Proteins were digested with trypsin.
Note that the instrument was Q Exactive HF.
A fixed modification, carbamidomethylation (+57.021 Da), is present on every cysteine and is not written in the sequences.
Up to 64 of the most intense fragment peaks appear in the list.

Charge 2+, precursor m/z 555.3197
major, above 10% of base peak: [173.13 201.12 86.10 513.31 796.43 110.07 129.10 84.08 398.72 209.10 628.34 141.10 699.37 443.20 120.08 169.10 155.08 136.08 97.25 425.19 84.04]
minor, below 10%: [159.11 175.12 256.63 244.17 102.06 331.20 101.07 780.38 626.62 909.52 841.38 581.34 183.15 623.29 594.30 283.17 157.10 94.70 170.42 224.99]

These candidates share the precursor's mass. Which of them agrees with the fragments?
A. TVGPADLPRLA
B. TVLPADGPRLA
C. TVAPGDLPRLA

B, which is TVLPADGPRLA.

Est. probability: 0.99
Annotation:
86.10 → imm(L/I)
141.10 → internal-PA-CO
155.08 → internal-GP
169.10 → internal-PA
173.13 → a2
201.12 → b2
398.72 → y8²⁺
513.31 → y5
594.30 → internal-PADGPR
628.34 → y6
699.37 → y7
796.43 → y8
909.52 → y9